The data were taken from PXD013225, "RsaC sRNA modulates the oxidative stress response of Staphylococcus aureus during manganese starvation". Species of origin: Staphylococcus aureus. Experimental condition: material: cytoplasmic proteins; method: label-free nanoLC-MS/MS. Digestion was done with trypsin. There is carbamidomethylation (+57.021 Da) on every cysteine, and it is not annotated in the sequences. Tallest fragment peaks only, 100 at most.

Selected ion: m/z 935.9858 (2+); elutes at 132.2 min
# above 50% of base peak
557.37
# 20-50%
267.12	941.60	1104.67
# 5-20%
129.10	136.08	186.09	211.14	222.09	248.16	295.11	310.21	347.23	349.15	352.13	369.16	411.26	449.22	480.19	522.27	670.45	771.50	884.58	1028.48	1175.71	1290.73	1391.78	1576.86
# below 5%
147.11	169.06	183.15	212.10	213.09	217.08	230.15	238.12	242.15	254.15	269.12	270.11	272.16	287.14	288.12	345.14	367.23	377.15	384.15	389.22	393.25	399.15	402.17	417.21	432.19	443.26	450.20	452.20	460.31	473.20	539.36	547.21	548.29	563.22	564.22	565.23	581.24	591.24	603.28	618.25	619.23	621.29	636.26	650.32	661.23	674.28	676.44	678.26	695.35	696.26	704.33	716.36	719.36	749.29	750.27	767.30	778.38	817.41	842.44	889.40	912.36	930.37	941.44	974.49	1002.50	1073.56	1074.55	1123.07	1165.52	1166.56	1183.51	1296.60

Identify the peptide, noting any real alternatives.
MYGQTDAYGLTIPLVTK (prob. 99%)

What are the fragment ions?
y5 (557.37) | y9 (941.60) | a2 (267.12) | y10 (1104.67) | y13 (1391.78) | b2 (295.11) | y7 (771.50) | y2 (248.16) | y12 (1290.73) | y11 (1175.71) | y3 (347.23) | int. YGQ (349.15) | y6 (670.45) | Y immonium (136.08) | int. PLV (310.21) | int. IP (211.14) | y15 (1576.86) | b3 (352.13) | int. GQ (186.09) | y8 (884.58) | int. PLVT (411.26) | b4 (480.19) | y1-H2O (129.10) | b11-H2O (1183.51) | int. GQT (287.14) | y5-H2O (539.36) | b7-H2O (749.29) | y1 (147.11) | b7 (767.30) | int. IP-CO (183.15) | int. TDA (288.12) | b7-NH3 (750.27) | y4 (460.31) | b6 (696.26) | b5-H2O (563.22) | int. GQTD (402.17) | b5 (581.24) | y2-H2O (230.15) | int. TDA-H2O (270.11) | int. YGQT (450.20) | int. GLT (272.16) | a4 (452.20) | b8 (930.37) | b12-H2O (1296.60) | int. GQT-H2O (269.12) | b6-H2O (678.26) | int. TD (217.08) | b8-H2O (912.36) | b5-NH3 (564.22) | int. QTD (345.14) | int. GLT-H2O (254.15)

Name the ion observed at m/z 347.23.
What appears at m/z 347.23 is y3, namely the last 3 residues (VTK), charge 1+.